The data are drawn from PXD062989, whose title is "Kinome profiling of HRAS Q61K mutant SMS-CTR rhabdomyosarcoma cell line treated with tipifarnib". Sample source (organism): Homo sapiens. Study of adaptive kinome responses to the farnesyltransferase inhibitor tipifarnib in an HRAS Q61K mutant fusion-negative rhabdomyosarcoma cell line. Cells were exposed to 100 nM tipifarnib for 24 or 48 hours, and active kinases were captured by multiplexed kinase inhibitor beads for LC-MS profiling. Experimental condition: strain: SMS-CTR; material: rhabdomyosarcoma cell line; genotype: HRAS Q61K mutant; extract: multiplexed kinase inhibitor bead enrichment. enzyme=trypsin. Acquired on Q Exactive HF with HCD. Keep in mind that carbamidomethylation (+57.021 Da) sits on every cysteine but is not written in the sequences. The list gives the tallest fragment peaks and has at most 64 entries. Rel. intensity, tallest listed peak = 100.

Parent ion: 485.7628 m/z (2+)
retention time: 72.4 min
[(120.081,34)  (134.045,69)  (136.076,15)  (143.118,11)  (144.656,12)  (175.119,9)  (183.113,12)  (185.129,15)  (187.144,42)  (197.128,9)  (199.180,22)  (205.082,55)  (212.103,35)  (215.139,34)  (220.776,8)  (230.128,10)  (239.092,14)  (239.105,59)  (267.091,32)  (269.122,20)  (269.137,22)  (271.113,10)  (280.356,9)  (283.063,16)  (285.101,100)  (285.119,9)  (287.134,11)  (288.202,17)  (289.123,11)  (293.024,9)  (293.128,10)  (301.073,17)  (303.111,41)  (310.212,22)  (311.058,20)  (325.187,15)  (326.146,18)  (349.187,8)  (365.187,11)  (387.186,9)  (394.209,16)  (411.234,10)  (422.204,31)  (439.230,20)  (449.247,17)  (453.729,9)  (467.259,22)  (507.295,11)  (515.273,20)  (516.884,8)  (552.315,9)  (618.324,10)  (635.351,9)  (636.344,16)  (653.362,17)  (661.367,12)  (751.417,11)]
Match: GGPNIITLAD - 0.99
PTMs: none; Monoisotopic mass: 969.5131 Da; Precursor error: -2.1 ppm; Backbone bonds with an ion: 7 of 9; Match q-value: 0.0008; Cleavage: one end was not made by the enzyme; Residues whose order the peaks leave open: G1-P3
Annotation: 134.045 (y1), 205.082 (y2), 212.103 (b3), 422.204 (b5-NH3), 439.230 (b5), 326.146 (b4), 653.362 (b7), 325.187 (PNI internal), 411.234 (a5), 552.315 (b6), 635.351 (b7-H2O)